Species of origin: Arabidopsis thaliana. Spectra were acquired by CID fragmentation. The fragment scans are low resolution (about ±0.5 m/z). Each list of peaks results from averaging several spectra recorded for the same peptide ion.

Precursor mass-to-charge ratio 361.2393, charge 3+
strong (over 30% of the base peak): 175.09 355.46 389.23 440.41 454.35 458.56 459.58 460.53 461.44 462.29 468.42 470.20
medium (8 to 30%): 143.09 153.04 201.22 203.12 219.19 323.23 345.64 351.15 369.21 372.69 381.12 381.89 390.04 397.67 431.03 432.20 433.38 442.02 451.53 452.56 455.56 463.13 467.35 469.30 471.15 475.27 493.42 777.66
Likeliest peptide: (itraq8)-LVPVPPR (probable)
Modified residues: an iTRAQ 8-plex tag on the N-terminus | Elemental formula: C44[13C]7H88N13[15N]O11 | Monoisotopic mass: 1080.6962 Da | Share of listed intensity explained: 25%
Annotation: {"175.09": "y1", "369.21": "y3", "468.42": "y4", "454.35": "b6(2+)", "351.15": "y3-18", "355.46": "prec-18(3+)"}